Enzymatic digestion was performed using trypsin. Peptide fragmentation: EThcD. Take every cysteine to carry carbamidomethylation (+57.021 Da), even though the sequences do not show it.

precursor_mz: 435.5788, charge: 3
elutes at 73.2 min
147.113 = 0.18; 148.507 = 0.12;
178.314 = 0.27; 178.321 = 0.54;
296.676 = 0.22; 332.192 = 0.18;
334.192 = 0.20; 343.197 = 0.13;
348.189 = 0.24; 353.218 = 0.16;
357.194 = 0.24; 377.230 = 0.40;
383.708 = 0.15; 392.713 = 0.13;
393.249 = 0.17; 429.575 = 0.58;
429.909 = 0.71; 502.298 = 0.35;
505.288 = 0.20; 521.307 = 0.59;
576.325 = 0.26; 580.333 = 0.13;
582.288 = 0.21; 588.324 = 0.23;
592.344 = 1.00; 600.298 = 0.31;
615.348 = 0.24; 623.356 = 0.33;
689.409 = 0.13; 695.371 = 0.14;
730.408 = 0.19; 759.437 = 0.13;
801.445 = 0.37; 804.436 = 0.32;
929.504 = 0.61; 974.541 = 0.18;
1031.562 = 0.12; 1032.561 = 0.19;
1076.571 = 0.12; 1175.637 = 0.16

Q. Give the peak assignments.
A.
| m/z | ion |
|---|---|
| 147.113 | y1 |
| 393.249 | y3 |
| 521.307 | y4 |
| 592.344 | y5 |
| 296.676 | y5^2+ |
| 353.218 | y6^2+ |
| 377.230 | z3 |
| 505.288 | z4 |
| 576.325 | z5 |
| 689.409 | z6 |
| 804.436 | z7 |
| 974.541 | z9 |
| 1031.562 | z10 |
| 580.333 | z11^2+ |
| 600.298 | b6 |
| 357.194 | b7^2+ |
| 392.713 | b8^2+ |
| 332.192 | c3 |
| 502.298 | c5 |
| 730.408 | c7 |
| 801.445 | c8 |
| 929.504 | c9 |
| 1076.571 | c10 |
| 1175.637 | c11 |
| 588.324 | c11^2+ |
| 582.288 | b6-18 |
| 695.371 | b7-18 |
| 348.189 | b7-18^2+ |
| 383.708 | b8-18^2+ |
| 429.575 | prec-18^3+ |
| 429.909 | prec-18^3+ M+1 |

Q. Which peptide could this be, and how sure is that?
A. EKGLGDIAQFVK (confidence 0.99)

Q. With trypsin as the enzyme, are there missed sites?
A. The count is 1, after K2.

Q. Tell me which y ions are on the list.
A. y1, y3, y4, y5 and y6.

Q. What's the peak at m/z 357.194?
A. m/z 357.194, ion b7^2+, the first 7 residues (EKGLGDI), charge 2+.

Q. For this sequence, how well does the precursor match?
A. Error +0.7 ppm vs. calculated m/z 435.5785.